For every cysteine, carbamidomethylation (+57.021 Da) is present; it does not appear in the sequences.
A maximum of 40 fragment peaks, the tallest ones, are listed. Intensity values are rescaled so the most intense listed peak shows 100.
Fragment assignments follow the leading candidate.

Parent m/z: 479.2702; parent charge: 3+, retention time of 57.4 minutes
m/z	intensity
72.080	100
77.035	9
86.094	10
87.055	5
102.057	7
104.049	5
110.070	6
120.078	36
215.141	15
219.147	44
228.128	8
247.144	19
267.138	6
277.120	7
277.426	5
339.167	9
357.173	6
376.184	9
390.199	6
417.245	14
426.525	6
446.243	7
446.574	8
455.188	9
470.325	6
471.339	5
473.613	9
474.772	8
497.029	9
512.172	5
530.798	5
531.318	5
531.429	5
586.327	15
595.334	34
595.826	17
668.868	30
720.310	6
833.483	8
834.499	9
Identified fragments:
  470.325 y4+
  833.483 y7+ +PEH
  417.245 y7++
  595.334 y10++ +EIN
  668.868 y11++ +F
  446.243 y11+++
  247.144 b2+ +VF
  376.184 b3+ +E
  586.327 y10-H2O++
  219.147 a2+
  339.167 internal-EIN-H2O
  357.173 internal-EIN
  390.199 internal-FEI
  72.080 V immonium
  86.094 L/I immonium
  87.055 N immonium
  110.070 H immonium
  120.078 F immonium
  446.574 y11+++ M+1
Sequences that fit: {"VFEINPEHPIIK": 0.90}
PTMs: none; Formula: C68H106N16O18; Intensity explained: 70%; Backbone bonds with an ion: 5 of 11; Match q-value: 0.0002; Source protein: Heat shock protein 90 (L484_020019, W9SBQ7); Residues whose order the peaks leave open: I4-N5, P6-H8, P9-K12

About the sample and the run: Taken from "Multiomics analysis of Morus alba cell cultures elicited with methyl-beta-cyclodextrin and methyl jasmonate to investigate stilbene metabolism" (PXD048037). Sample: Morus alba. Sample conditions: material: suspension culture cells; extract: total protein, phenol extraction, tryptic digest; treatment: control (unelicited); time: 24 h. Peptides were generated by digestion with trypsin. For these measurements the instrument was 6550 iFunnel Q-TOF LC/MS and fragmentation was done by CID.